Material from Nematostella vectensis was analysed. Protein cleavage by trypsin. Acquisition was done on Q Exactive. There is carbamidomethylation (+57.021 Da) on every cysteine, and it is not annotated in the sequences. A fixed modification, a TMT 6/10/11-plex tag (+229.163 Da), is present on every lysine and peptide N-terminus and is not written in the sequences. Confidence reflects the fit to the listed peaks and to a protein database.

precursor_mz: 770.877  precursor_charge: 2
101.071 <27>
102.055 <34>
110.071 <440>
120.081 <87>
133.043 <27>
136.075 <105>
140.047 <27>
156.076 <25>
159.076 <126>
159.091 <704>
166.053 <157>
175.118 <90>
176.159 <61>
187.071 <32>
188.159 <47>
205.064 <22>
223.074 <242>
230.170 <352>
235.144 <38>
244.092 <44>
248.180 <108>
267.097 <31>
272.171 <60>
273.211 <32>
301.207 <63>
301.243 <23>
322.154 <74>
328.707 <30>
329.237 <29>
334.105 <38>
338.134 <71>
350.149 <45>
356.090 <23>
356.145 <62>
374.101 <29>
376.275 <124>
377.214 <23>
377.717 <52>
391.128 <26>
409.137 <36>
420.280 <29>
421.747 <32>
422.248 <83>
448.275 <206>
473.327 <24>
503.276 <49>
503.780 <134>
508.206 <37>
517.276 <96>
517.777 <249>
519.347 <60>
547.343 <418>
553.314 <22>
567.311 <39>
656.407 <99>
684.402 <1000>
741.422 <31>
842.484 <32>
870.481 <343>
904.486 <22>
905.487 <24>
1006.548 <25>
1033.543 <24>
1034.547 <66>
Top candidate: AFVHWYVGEGM(+15.99)
Reliability: 0.99
Elemental formula: C70[13C]4H102N15[15N]O18S; Cleavages seen: 9 of 10; Neutral mass: 1539.739 Da; Termini: one end was not made by the enzyme; Residues whose order the peaks leave open: G8-E9
Matched peaks:
166.053  y(1)
223.074  y(2)
409.137  y(4)
508.206  y(5)
301.207  b(1)
448.275  b(2)
547.343  b(3)
684.402  b(4)
870.481  b(5)
1033.543  b(6)
517.276  b(6)++
159.076  y(2)-CH4SO
205.064  y(2)-H2O
334.105  y(3)-H2O
391.128  y(4)-H2O
273.211  a(1)
420.280  a(2)
519.347  a(3)
656.407  a(4)
842.484  a(5)
187.071  internal-GE
244.092  internal-GEG
322.154  internal-WY-CO
350.149  internal-WY
102.055  imm. E
110.071  imm. H
120.081  imm. F
136.075  imm. Y
159.091  imm. W
230.170  whole tag